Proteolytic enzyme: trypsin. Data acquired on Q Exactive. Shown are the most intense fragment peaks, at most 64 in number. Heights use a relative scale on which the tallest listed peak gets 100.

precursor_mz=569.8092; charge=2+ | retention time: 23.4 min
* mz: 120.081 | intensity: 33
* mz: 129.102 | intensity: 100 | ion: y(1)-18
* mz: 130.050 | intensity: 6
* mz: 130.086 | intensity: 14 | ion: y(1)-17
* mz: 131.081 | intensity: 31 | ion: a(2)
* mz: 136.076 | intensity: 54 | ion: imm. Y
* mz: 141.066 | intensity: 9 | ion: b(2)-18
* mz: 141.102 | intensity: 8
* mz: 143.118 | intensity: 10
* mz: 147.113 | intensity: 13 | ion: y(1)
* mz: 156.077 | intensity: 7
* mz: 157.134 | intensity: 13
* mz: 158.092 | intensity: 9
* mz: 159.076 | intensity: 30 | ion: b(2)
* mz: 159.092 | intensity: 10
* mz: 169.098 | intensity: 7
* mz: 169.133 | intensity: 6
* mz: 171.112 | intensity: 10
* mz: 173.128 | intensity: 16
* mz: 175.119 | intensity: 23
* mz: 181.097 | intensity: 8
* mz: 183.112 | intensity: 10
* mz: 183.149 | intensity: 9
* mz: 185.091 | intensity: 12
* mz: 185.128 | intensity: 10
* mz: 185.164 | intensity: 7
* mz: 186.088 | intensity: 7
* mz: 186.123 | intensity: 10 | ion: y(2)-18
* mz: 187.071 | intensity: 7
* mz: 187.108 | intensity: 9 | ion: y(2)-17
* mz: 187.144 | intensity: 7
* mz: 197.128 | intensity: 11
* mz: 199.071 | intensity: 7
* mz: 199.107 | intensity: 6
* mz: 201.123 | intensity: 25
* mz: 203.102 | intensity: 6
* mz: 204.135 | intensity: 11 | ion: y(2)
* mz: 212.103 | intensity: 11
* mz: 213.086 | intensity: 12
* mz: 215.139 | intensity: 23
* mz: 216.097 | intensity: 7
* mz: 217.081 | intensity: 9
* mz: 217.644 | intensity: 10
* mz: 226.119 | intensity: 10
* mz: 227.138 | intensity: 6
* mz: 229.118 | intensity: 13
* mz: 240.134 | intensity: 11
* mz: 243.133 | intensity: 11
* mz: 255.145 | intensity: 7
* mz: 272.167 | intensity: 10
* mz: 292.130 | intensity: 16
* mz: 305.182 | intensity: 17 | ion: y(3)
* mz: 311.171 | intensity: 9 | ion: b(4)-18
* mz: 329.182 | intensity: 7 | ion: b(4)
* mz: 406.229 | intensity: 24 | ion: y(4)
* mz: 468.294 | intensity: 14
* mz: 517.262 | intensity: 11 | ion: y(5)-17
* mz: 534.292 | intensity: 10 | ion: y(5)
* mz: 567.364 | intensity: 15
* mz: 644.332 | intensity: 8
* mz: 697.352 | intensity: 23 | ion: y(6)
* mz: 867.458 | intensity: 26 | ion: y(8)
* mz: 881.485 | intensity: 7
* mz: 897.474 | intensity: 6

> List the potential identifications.
1. SALGLYQTTGK, confident

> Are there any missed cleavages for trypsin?
Count: 0.

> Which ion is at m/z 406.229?
The ion at m/z 406.229 is y(4), corresponding to the last 4 residues (TTGK), charge 1+.

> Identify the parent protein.
Small COPII coat GTPase SAR1 (CC77DRAFT_1016296, A0A177E0P9, Alternaria alternata), residues 144 to 154 (other genes whose proteins hold it: 1).

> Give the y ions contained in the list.
y1, y2, y3, y4, y5, y6 and y8.